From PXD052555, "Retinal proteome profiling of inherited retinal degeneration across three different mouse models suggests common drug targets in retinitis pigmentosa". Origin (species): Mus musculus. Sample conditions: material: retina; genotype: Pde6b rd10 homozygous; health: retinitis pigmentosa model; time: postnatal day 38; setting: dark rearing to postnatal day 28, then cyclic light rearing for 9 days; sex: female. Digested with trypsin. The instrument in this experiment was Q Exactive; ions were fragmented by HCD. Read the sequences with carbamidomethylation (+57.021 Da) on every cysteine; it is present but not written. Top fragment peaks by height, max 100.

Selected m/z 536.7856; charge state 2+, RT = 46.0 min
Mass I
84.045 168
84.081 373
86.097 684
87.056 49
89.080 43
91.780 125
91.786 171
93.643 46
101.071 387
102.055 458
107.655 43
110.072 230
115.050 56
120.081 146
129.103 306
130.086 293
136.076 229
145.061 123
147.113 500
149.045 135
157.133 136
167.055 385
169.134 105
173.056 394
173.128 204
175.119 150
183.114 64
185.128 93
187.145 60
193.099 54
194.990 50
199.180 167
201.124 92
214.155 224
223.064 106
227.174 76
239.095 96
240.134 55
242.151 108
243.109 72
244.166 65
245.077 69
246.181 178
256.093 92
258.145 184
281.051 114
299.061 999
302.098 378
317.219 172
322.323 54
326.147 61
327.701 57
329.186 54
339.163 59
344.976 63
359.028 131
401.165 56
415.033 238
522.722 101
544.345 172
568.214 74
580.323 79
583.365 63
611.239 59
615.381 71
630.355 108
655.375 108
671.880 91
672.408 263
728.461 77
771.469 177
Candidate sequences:
#1 N[Deamidated]GEVQNLAVK (0.98)
Chemical formula: C45H77N13O17 | Precursor mass error: +0.6 ppm | Explained intensity: 45% | Bonds covered: 7 of 9 | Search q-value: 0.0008 | From protein: Cullin-associated NEDD8-dissociated protein 1 (Cand1, Q6ZQ38) | Taxon: Mus musculus | Neutral mass: 1071.557 Da | Order not shown by the fragments: N1-G2, N6-L7
Peak labels:
E-H2O immonium: 84.045
K-NH3 immonium: 84.081
L/I immonium: 86.097
N immonium: 87.056
Q immonium: 101.071
E immonium: 102.055
y1-H2O: 129.103
y1-NH3: 130.086
a2: 145.061
y1: 147.113
b2: 173.056
y2: 246.181
b3: 302.098
y3: 317.219
b4: 401.165
y5: 544.345
y6-NH3: 655.375
y6: 672.408
y7: 771.469